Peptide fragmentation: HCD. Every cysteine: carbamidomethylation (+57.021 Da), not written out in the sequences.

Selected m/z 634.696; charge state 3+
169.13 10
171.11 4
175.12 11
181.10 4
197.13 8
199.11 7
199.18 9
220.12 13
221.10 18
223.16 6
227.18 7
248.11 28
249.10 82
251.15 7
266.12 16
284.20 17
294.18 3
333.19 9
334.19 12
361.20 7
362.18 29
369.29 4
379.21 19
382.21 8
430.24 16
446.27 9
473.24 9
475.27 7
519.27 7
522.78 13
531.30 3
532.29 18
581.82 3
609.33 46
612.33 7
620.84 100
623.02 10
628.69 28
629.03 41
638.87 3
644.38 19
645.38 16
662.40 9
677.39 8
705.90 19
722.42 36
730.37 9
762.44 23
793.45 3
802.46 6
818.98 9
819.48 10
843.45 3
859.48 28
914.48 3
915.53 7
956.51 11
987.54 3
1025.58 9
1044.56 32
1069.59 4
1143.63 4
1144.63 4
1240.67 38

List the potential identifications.
1. QHILGLPVGQHIYLSAR: 99%

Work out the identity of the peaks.
169.13 is internal PV-CO, 171.11 is internal LG, 175.12 is y_1, 197.13 is internal PV, 199.18 is internal IL-CO, 223.16 is internal HI-CO, 227.18 is internal IL, 248.11 is b_2-H2O, 249.10 is b_2-NH3, 251.15 is internal HI, 266.12 is b_2, 284.20 is internal ILG, 333.19 is y_3, 361.20 is b_3-H2O, 362.18 is b_3-NH3, 379.21 is b_3, 382.21 is internal PVGQ, 430.24 is y_7(2+), 446.27 is y_4, 475.27 is b_4-NH3, 519.27 is internal PVGQH, 522.78 is y_9(2+), 531.30 is b_5-H2O, 532.29 is b_5-NH3, 581.82 is b_11-H2O(2+), 609.33 is y_5, 612.33 is y_11-NH3(2+), 620.84 is y_11(2+), 628.69 is parent-H2O(3+), 629.03 is parent-NH3(3+), 644.38 is b_6-H2O, 645.38 is b_6-NH3, 662.40 is b_6, 677.39 is y_12(2+), 705.90 is y_13(2+), 722.42 is y_6, 762.44 is y_14(2+), 818.98 is y_15(2+), 819.48 is y_15(2+) iso1, 859.48 is y_7, 915.53 is b_9, 987.54 is y_8, 1025.58 is b_10-H2O, 1044.56 is y_9, 1143.63 is y_10, 1144.63 is y_10 iso1, 1240.67 is y_11

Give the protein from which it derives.
NADH-cytochrome b5 reductase 3 (CYB5R3, P00387), residues 68 to 84.